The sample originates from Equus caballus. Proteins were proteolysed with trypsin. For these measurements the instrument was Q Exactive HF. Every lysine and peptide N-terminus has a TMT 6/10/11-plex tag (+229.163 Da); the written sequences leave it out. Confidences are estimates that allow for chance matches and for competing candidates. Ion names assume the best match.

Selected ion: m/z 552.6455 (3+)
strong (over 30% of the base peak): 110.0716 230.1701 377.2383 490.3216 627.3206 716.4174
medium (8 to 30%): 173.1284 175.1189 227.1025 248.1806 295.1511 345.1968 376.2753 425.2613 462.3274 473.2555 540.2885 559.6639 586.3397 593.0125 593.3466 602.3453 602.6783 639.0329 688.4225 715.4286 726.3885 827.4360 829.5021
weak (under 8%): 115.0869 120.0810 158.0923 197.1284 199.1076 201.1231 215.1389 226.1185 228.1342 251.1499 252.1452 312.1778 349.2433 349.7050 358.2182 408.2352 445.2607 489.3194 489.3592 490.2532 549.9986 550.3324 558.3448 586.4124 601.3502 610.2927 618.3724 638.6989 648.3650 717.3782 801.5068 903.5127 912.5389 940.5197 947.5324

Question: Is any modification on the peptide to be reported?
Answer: No, none to report.

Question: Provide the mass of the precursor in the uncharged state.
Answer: (m/z − 1.00728) × 3 = 1654.915 Da.

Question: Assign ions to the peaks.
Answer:
ion	m/z
y1	175.1189
y2	312.1778
y3	425.2613
y4	540.2885
y5	627.3206
y6	726.3885
y7	827.4360
y8	940.5197
b1	377.2383
b2	490.3216
b4	716.4174
b5	829.5021
y1-NH3	158.0923
y2-NH3	295.1511
y3-NH3	408.2352
y5-NH3	610.2927
b6-H2O	912.5389
a1	349.2433
a2	462.3274
a4	688.4225
a5	801.5068
internal TV-CO	173.1284
internal IT-H2O	197.1284
internal PE-CO	199.1076
internal TV	201.1231
internal IT	215.1389
internal PE	227.1025
internal IH	251.1499
H immonium	110.0716
F immonium	120.0810
intact tag	230.1701

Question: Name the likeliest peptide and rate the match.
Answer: FIPEITVSDIHR
ID confidence: near certain, 99%

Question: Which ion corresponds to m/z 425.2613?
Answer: m/z 425.2613: y3, the last 3 residues (IHR), charge 1+.

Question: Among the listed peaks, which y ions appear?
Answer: y1, y2, y3, y4, y5, y6, y7 and y8.